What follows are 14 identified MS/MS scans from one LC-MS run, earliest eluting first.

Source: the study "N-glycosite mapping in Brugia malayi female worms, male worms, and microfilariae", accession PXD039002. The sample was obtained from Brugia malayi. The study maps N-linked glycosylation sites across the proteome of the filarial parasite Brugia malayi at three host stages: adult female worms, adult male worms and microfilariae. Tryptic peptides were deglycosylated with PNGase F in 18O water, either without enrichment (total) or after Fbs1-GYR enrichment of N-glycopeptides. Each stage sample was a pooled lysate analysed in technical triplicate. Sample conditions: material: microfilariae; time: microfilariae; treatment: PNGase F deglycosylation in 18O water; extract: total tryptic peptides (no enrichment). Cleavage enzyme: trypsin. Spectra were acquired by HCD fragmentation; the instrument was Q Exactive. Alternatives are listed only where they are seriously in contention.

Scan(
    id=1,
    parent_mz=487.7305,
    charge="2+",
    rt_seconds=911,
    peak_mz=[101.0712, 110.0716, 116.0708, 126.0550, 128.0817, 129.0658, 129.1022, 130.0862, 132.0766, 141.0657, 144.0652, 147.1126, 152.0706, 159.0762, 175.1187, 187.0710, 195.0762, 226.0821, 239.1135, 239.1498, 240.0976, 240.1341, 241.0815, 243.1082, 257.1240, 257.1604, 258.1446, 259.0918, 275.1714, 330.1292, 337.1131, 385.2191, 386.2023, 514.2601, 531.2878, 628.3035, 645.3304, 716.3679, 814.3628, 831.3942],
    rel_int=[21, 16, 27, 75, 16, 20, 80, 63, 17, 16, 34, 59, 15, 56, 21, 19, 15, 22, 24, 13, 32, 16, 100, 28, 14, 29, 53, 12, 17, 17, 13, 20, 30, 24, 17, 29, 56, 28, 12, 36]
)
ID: [Acetyl]-TDANQQQK
Reliability: almost certain
Alternatives: none
Calculated monoisotopic mass: 973.4465 Da
Error: -0.0 ppm
Observed mass: 973.446 Da
Fragment assignments:
* 241.0815 = b2-H2O
* 129.1022 = y1-H2O
* 130.0862 = y1-NH3
* 147.1126 = y1
* 159.0762 = int. DA-CO
* 645.3304 = y5
* 258.1446 = y2-NH3
* 831.3942 = y7
* 144.0652 = b1
* 386.2023 = y3-NH3
* 628.3035 = y5-NH3
* 257.1604 = y2-H2O
* 716.3679 = y6
* 243.1082 = int. NQ
* 116.0708 = a1
* 514.2601 = y4-NH3
* 101.0712 = imm. Q
* 385.2191 = y3-H2O
* 187.0710 = int. DA
* 275.1714 = y2
* 330.1292 = b3
* 531.2878 = y4
* 257.1240 = int. QQ
* 259.0918 = b2
* 814.3628 = y7-NH3

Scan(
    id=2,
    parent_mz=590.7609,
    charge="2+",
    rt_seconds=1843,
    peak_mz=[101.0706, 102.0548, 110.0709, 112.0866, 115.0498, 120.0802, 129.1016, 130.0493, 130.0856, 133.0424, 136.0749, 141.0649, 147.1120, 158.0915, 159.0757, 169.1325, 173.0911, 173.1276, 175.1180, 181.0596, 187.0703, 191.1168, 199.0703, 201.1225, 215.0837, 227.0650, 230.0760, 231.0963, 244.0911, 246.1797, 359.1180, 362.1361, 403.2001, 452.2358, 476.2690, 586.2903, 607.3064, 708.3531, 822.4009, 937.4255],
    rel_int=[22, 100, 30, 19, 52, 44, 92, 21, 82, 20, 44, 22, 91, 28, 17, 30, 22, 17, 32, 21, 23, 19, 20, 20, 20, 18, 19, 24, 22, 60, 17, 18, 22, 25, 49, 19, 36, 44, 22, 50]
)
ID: GGEDNTMTEVK
Reliability: almost certain
Alternatives: none
Calculated monoisotopic mass: 1179.5078 Da
Error: -0.4 ppm
Observed mass: 1179.507 Da
Fragment assignments:
* 102.0548 = imm. E
* 129.1016 = y1-H2O
* 147.1120 = y1
* 130.0856 = y1-NH3
* 246.1797 = y2
* 115.0498 = b2
* 937.4255 = y8
* 476.2690 = y4
* 708.3531 = y6
* 607.3064 = y5
* 244.0911 = b3
* 822.4009 = y7
* 362.1361 = int. MTE
* 359.1180 = b4

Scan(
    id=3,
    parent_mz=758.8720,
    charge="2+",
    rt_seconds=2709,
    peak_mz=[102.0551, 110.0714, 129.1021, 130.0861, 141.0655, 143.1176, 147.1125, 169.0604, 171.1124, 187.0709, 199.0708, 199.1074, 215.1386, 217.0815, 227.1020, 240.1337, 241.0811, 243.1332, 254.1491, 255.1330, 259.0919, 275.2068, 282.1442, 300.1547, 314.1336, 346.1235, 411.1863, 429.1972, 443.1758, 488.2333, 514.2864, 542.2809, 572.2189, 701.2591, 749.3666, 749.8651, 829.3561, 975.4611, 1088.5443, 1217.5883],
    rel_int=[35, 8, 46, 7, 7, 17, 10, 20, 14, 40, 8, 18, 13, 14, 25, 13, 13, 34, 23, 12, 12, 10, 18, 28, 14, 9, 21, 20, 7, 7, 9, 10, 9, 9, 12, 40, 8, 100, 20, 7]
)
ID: EGLELPESEEEKK
Reliability: almost certain
Alternatives: none
Calculated monoisotopic mass: 1515.7304 Da
Error: -0.6 ppm
Observed mass: 1515.729 Da
Fragment assignments:
* 975.4611 = y8
* 129.1021 = y1-H2O
* 749.8651 = parent-H2O++
* 187.0709 = b2
* 102.0551 = a1
* 243.1332 = int. LE
* 300.1547 = b3
* 227.1020 = int. PE
* 411.1863 = b4-H2O
* 1088.5443 = y9
* 429.1972 = b4
* 169.0604 = b2-H2O
* 199.1074 = int. PE-CO
* 282.1442 = b3-H2O
* 143.1176 = int. GL-CO
* 314.1336 = int. PES
* 171.1124 = int. GL
* 217.0815 = int. ES
* 215.1386 = int. LE-CO
* 241.0811 = int. EE-H2O
* 749.3666 = y6
* 259.0919 = int. EE
* 147.1125 = y1
* 275.2068 = y2
* 542.2809 = b5
* 346.1235 = int. ESE
* 572.2189 = int. PESEE
* 701.2591 = int. PESEEE
* 514.2864 = a5
* 199.0708 = int. ES-H2O
* 1217.5883 = y10
* 130.0861 = y1-NH3
* 443.1758 = int. PESE
* 488.2333 = y8++

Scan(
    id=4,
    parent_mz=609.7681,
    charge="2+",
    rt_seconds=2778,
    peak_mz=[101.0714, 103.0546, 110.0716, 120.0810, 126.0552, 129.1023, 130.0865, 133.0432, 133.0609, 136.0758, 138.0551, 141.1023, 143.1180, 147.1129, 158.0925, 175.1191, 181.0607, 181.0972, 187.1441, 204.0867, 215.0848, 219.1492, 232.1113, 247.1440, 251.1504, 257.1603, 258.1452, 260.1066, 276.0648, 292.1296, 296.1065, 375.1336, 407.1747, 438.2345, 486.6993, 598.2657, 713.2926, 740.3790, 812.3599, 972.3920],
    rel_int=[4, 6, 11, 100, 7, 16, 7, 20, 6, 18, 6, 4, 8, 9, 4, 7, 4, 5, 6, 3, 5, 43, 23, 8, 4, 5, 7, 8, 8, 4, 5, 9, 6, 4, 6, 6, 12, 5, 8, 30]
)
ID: FVC[Carbamidomethyl]VDC[Carbamidomethyl]YQK
Reliability: almost certain
Alternatives: none
Calculated monoisotopic mass: 1217.5209 Da
Error: +0.6 ppm
Observed mass: 1217.522 Da
Fragment assignments:
* 120.0810 = imm. F
* 219.1492 = a2
* 972.3920 = y7
* 232.1113 = int. VC[Carbamidomethyl]-CO
* 133.0432 = imm. C(cam)
* 136.0758 = imm. Y
* 129.1023 = y1-H2O
* 713.2926 = y5
* 147.1129 = y1
* 375.1336 = int. C[Carbamidomethyl]VD
* 247.1440 = b2
* 812.3599 = y6
* 276.0648 = int. DC[Carbamidomethyl]
* 260.1066 = int. VC[Carbamidomethyl]
* 258.1452 = y2-NH3
* 130.0865 = y1-NH3
* 407.1747 = b3
* 486.6993 = y7++
* 598.2657 = y4
* 257.1603 = y2-H2O
* 438.2345 = y3
* 101.0714 = imm. Q
* 292.1296 = int. YQ

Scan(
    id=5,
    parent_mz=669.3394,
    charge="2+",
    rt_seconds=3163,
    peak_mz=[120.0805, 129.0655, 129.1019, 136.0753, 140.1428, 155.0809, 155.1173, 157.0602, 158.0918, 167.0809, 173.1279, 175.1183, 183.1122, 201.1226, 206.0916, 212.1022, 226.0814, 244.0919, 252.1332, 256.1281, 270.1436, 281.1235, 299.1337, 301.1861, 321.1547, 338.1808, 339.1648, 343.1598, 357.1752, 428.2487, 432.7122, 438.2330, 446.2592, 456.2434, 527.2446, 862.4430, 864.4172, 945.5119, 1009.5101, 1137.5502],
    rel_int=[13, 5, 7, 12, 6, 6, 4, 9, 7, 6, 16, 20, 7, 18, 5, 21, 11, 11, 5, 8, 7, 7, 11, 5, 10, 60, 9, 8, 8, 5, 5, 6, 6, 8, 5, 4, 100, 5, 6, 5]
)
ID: LSSSVPNSIDYR
Reliability: highly likely
Alternatives: none
Calculated monoisotopic mass: 1336.6623 Da
Error: +1.5 ppm
Observed mass: 1336.664 Da
Fragment assignments:
* 864.4172 = y7
* 338.1808 = y2
* 212.1022 = int. PN
* 175.1183 = y1
* 201.1226 = b2
* 173.1279 = a2
* 136.0753 = imm. Y
* 299.1337 = int. PNS
* 321.1547 = y2-NH3
* 357.1752 = b4-H2O
* 456.2434 = b5-H2O
* 270.1436 = b3-H2O
* 183.1122 = b2-H2O
* 281.1235 = int. PNS-H2O
* 158.0918 = y1-NH3
* 1137.5502 = y10
* 432.7122 = y7++
* 527.2446 = int. PNSID

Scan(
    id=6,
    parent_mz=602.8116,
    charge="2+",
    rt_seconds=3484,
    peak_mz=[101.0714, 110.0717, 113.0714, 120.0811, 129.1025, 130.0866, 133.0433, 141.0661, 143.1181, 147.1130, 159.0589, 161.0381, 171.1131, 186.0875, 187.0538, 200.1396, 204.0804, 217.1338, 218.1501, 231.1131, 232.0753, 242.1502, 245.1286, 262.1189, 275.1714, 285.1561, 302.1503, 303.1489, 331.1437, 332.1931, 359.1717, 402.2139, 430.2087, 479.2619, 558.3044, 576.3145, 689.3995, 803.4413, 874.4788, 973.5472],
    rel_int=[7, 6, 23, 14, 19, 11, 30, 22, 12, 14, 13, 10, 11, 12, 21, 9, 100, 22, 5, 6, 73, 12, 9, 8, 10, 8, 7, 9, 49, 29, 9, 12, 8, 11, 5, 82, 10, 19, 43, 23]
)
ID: C[Carbamidomethyl]AVANIPFGGAK
Reliability: almost certain
Alternatives: none
Calculated monoisotopic mass: 1203.6070 Da
Error: +1.3 ppm
Observed mass: 1203.609 Da
Fragment assignments:
* 204.0804 = a2
* 576.3145 = y6
* 232.0753 = b2
* 331.1437 = b3
* 874.4788 = y9
* 133.0433 = a1
* 332.1931 = y4
* 973.5472 = y10
* 217.1338 = int. PF-CO
* 803.4413 = y8
* 129.1025 = y1-H2O
* 120.0811 = imm. F
* 147.1130 = y1
* 186.0875 = int. AN
* 143.1181 = int. AV-CO
* 242.1502 = int. AVA
* 479.2619 = y5
* 171.1131 = int. AV
* 130.0866 = y1-NH3
* 275.1714 = y3
* 689.3995 = y7
* 200.1396 = y2-H2O
* 245.1286 = int. PF
* 359.1717 = int. PFGG
* 303.1489 = a3
* 430.2087 = int. PFGGA
* 285.1561 = int. VAN
* 262.1189 = int. FGG
* 302.1503 = int. PFG
* 218.1501 = y2

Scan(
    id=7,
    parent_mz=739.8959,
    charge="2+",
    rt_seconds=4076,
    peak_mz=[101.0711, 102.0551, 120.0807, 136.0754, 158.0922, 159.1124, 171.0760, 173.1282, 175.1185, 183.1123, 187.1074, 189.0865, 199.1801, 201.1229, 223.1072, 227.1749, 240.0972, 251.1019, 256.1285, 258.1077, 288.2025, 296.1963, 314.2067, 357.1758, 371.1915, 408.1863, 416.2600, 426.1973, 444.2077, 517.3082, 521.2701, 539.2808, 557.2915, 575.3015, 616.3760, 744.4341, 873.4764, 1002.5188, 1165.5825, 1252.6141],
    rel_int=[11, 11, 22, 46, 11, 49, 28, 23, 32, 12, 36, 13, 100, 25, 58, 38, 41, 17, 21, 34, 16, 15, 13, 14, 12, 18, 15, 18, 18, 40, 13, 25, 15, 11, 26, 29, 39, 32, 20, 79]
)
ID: LISYEEQVTQLR
Reliability: almost certain
Alternatives: none
Calculated monoisotopic mass: 1477.7777 Da
Error: -0.3 ppm
Observed mass: 1477.777 Da
Fragment assignments:
* 199.1801 = a2
* 1252.6141 = y10
* 223.1072 = int. SY-CO
* 136.0754 = imm. Y
* 240.0972 = int. EQ-H2O
* 517.3082 = y4
* 873.4764 = y7
* 227.1749 = b2
* 258.1077 = int. EQ
* 1002.5188 = y8
* 175.1185 = y1
* 744.4341 = y6
* 616.3760 = y5
* 201.1229 = int. IS
* 173.1282 = int. IS-CO
* 1165.5825 = y9
* 251.1019 = int. SY
* 288.2025 = y2
* 296.1963 = b3-H2O
* 416.2600 = y3
* 357.1758 = int. EQV
* 314.2067 = b3
* 183.1123 = int. IS-H2O
* 158.0922 = y1-NH3
* 101.0711 = imm. Q
* 102.0551 = imm. E

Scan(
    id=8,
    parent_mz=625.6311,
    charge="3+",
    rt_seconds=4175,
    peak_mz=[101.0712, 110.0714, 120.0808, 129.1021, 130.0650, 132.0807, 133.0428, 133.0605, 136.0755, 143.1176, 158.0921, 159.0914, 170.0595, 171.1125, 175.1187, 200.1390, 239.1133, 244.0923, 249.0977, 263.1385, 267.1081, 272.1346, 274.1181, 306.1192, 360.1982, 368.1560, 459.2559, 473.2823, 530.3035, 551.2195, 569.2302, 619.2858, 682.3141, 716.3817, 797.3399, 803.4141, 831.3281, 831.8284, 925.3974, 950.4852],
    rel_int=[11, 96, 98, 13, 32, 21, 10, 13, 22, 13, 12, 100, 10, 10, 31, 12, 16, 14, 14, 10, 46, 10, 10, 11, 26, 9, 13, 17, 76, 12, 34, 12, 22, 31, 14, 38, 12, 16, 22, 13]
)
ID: HETSNIDQFSWGIANR
Reliability: almost certain
Alternatives: none
Calculated monoisotopic mass: 1873.8707 Da
Error: +0.4 ppm
Observed mass: 1873.871 Da
Fragment assignments:
* 159.0914 = imm. W
* 120.0808 = imm. F
* 110.0714 = imm. H
* 530.3035 = y5
* 267.1081 = b2
* 803.4141 = y7
* 569.2302 = b5
* 716.3817 = y6
* 175.1187 = y1
* 360.1982 = y3
* 925.3974 = b8
* 682.3141 = b6
* 473.2823 = y4
* 239.1133 = a2
* 244.0923 = int. DQ
* 797.3399 = b7
* 249.0977 = b2-H2O
* 143.1176 = int. GI-CO
* 950.4852 = y8
* 551.2195 = b5-H2O
* 158.0921 = y1-NH3
* 101.0712 = imm. Q
* 171.1125 = int. GI
* 274.1181 = int. SW
* 272.1346 = y2-NH3
* 368.1560 = b3

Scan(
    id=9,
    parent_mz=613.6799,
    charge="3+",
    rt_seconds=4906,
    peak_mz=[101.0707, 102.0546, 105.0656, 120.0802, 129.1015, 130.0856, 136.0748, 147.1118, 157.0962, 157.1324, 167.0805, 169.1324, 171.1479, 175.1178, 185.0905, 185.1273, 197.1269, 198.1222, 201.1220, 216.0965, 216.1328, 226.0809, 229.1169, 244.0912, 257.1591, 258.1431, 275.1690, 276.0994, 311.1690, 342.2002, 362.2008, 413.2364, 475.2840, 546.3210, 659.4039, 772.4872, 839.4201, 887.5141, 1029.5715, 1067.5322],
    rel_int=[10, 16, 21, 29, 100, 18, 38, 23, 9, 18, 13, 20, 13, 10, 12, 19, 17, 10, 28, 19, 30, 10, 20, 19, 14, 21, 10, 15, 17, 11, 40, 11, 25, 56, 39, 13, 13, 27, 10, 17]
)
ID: SKPSPVNELDILALSQK
Reliability: almost certain
Alternatives: none
Calculated monoisotopic mass: 1838.0149 Da
Error: +1.6 ppm
Observed mass: 1838.018 Da
Fragment assignments:
* 129.1015 = y1-H2O
* 546.3210 = y5
* 362.2008 = y3
* 659.4039 = y6
* 216.1328 = b2
* 201.1220 = int. LS
* 887.5141 = y8
* 475.2840 = y4
* 147.1118 = y1
* 258.1431 = y2-NH3
* 169.1324 = int. PV-CO
* 229.1169 = int. LD
* 185.1273 = int. LA
* 216.0965 = int. SQ
* 244.0912 = int. NE
* 130.0856 = y1-NH3
* 157.1324 = int. LA-CO
* 1067.5322 = b10
* 311.1690 = int. PVN
* 197.1269 = int. PV
* 102.0546 = imm. E
* 257.1591 = y2-H2O
* 772.4872 = y7
* 839.4201 = b8
* 167.0805 = int. PS-H2O
* 185.0905 = int. PS
* 342.2002 = int. LDI
* 413.2364 = int. DILA
* 198.1222 = b2-H2O
* 275.1690 = y2
* 226.0809 = int. NE-H2O
* 101.0707 = imm. Q
* 157.0962 = b3++

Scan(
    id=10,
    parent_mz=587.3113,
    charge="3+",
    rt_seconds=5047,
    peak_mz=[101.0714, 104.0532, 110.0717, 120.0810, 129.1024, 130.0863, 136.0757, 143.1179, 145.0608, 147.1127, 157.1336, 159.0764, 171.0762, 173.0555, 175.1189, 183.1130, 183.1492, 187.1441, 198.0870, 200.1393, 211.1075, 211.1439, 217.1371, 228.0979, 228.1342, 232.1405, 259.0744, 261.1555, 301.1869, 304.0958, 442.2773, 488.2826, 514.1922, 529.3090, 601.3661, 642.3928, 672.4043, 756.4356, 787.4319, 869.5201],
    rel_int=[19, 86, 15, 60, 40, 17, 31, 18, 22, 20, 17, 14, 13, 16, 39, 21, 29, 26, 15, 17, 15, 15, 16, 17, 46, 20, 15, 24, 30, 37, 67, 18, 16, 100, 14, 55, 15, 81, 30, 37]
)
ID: SGTSQALASGLDALNLNK
Reliability: highly likely
Alternatives: none
Calculated monoisotopic mass: 1758.9112 Da
Error: +0.5 ppm
Observed mass: 1758.912 Da
Fragment assignments:
* 129.1024 = y1-H2O
* 787.4319 = y7
* 301.1869 = y5++
* 261.1555 = y2
* 145.0608 = b2
* 147.1127 = y1
* 101.0714 = imm. Q
* 488.2826 = y4
* 228.0979 = b3-H2O
* 130.0863 = y1-NH3
* 672.4043 = y6
* 601.3661 = y5

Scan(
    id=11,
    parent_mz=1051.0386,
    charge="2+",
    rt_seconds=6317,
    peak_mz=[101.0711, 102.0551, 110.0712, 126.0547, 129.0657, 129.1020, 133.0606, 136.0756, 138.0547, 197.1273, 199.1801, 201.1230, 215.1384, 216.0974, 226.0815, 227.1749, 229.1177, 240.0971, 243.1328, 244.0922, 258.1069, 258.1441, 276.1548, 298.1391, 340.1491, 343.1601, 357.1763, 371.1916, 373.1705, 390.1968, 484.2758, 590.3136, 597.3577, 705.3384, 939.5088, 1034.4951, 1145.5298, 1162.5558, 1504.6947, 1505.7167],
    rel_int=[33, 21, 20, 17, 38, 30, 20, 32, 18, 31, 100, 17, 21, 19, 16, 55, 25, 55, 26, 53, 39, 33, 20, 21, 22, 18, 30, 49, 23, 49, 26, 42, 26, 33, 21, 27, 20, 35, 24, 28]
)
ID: ILEQIDQVQSEIDSLNEK
Reliability: almost certain
Alternatives: none
Calculated monoisotopic mass: 2100.0586 Da
Error: +1.9 ppm
Observed mass: 2100.063 Da
Fragment assignments:
* 199.1801 = a2
* 227.1749 = b2
* 240.0971 = int. EQ-H2O
* 244.0922 = int. DQ
* 390.1968 = y3
* 371.1916 = int. LEQ
* 590.3136 = y5
* 258.1069 = int. EQ
* 1162.5558 = y10
* 258.1441 = y2-H2O
* 705.3384 = y6
* 101.0711 = imm. Q
* 357.1763 = int. QID
* 129.1020 = y1-H2O
* 1034.4951 = y9
* 484.2758 = b4
* 243.1328 = int. LE
* 597.3577 = b5
* 229.1177 = int. ID
* 1504.6947 = y13
* 373.1705 = y3-NH3
* 102.0551 = imm. E
* 215.1384 = int. LE-CO
* 939.5088 = b8
* 1145.5298 = y10-NH3
* 276.1548 = y2
* 216.0974 = int. QS
* 343.1601 = int. DQV
* 201.1230 = int. SL

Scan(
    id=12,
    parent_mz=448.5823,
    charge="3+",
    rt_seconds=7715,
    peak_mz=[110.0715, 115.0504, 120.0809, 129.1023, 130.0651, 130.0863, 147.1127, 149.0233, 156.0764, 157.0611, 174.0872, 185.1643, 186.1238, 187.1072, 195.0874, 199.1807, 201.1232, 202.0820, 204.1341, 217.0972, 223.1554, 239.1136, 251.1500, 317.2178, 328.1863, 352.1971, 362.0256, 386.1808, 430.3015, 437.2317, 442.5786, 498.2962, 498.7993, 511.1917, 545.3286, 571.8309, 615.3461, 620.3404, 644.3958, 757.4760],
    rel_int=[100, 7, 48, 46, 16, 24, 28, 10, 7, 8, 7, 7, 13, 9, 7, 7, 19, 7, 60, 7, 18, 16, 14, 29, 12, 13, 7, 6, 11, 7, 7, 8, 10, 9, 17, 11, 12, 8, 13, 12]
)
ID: NSFTHLVDLLGK
Reliability: almost certain
Alternatives: none
Calculated monoisotopic mass: 1342.7245 Da
Error: +0.4 ppm
Observed mass: 1342.725 Da
Fragment assignments:
* 110.0715 = imm. H
* 204.1341 = y2
* 120.0809 = imm. F
* 129.1023 = y1-H2O
* 317.2178 = y3
* 147.1127 = y1
* 130.0863 = y1-NH3
* 223.1554 = int. HL-CO
* 545.3286 = y5
* 239.1136 = int. TH
* 251.1500 = int. HL
* 186.1238 = y2-H2O
* 644.3958 = y6
* 352.1971 = int. THL
* 328.1863 = int. LVD
* 615.3461 = y11++
* 757.4760 = y7
* 430.3015 = y4
* 571.8309 = y10++
* 498.7993 = y9++ 13C
* 187.1072 = y2-NH3
* 498.2962 = y9++
* 442.5786 = parent-H2O+++
* 202.0820 = b2
* 174.0872 = a2
* 386.1808 = int. FTH

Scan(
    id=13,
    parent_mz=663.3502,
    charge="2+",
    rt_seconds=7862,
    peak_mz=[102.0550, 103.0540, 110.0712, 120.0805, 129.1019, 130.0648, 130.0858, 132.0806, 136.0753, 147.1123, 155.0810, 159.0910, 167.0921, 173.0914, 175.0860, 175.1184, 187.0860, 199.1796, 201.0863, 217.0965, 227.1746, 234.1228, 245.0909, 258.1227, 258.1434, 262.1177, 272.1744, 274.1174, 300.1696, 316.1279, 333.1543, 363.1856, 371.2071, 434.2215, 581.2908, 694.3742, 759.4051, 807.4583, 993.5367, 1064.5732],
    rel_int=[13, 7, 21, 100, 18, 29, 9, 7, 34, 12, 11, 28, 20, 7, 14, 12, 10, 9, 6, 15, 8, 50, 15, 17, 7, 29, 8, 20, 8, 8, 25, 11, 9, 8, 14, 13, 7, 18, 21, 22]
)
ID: NFAWLIFASEK
Reliability: almost certain
Alternatives: none
Calculated monoisotopic mass: 1324.6816 Da
Error: +3.2 ppm
Observed mass: 1324.686 Da
Fragment assignments:
* 120.0805 = imm. F
* 234.1228 = a2
* 262.1177 = b2
* 159.0910 = imm. W
* 333.1543 = b3
* 1064.5732 = y9
* 993.5367 = y8
* 129.1019 = y1-H2O
* 807.4583 = y7
* 258.1227 = int. AW
* 245.0909 = b2-NH3
* 581.2908 = y5
* 694.3742 = y6
* 102.0550 = imm. E
* 147.1123 = y1
* 363.1856 = y3
* 199.1796 = int. LI-CO
* 371.2071 = int. AWL
* 130.0858 = y1-NH3
* 434.2215 = y4
* 300.1696 = int. WL
* 227.1746 = int. LI
* 272.1744 = int. WL-CO
* 316.1279 = b3-NH3
* 258.1434 = y2-H2O

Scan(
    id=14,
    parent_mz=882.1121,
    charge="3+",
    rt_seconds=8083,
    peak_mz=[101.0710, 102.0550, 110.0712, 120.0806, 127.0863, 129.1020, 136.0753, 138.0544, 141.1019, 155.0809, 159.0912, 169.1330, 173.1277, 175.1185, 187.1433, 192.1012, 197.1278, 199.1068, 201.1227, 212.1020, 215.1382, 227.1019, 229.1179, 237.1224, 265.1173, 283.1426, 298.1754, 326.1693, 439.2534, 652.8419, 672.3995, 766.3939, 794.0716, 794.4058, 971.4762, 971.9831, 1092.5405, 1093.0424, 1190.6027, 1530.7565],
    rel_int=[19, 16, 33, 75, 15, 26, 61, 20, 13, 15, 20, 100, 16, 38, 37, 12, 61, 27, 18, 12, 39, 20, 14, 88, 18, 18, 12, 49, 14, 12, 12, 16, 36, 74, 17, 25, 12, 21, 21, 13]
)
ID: TYPVEIFYTPEPEKDYLEAAIR
Reliability: highly likely
Alternatives: none
Calculated monoisotopic mass: 2643.3108 Da
Error: +1.4 ppm
Observed mass: 2643.314 Da
Fragment assignments:
* 237.1224 = a2
* 120.0806 = imm. F
* 794.4058 = y20+++ 13C
* 136.0753 = imm. Y
* 326.1693 = int. PVE
* 175.1185 = y1
* 794.0716 = y20+++
* 971.9831 = y16++ 13C
* 1093.0424 = y18++ 13C
* 1190.6027 = y20++
* 265.1173 = b2
* 971.4762 = y16++
* 102.0550 = imm. E
* 439.2534 = int. PVEI
* 1530.7565 = y13
* 672.3995 = y6
* 1092.5405 = y18++
* 652.8419 = y11++